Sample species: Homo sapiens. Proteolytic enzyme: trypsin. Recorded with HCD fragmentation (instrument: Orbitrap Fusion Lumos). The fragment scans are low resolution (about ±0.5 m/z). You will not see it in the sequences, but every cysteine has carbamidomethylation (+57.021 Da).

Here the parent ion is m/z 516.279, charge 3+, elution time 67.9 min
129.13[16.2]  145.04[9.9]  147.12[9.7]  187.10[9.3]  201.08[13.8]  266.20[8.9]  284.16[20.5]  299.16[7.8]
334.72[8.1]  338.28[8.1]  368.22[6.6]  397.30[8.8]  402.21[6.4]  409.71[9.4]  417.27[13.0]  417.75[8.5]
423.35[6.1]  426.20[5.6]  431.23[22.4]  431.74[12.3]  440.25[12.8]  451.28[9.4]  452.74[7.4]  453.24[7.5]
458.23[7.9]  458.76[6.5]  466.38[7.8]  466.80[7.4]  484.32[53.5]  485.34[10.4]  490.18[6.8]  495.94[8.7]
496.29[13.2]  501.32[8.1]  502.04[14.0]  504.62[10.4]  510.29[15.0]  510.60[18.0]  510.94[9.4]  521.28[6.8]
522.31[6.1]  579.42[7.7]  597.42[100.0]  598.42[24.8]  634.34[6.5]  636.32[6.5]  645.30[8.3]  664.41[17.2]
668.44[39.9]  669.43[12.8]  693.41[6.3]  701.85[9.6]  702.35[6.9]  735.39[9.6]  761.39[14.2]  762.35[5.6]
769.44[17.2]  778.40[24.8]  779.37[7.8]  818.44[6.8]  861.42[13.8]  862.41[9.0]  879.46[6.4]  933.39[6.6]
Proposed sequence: (carb)-TLKDYNTALSLHK
Probability: 85%
Formula: C68H111N19O22 | Share of listed intensity explained: 65% | Source protein: RNA-binding protein 12B (RBM12B, Q8IXT5) | Position in protein: 333-345 | Taxon: Homo sapiens | Measured neutral mass: 1545.815 Da | Order not fixed by the main ion series: K3-D4
Ion assignments:
ion	m/z
y5	597.42
y4	484.32
y6	668.44
y5 isotope	598.42
b6	778.40
y2	284.16
parent-H2O+++	510.60
b5	664.41
y7	769.44
y1-H2O	129.13
b6-NH3	761.39
b7-H2O	861.42
y6 isotope	669.43
b7++	440.25
y4 isotope	485.34
b1	145.04
y1	147.12
y12++	701.85
b7-H2O isotope	862.41
y2-H2O	266.20
y3	397.30
y11++	645.30
b4	501.32
y6++	334.72
y5++	299.16
y4-H2O	466.38
b6 isotope	779.37
y5-H2O	579.42
b8-H2O++	466.80
b3-H2O	368.22
b7	879.46
b6-NH3 isotope	762.35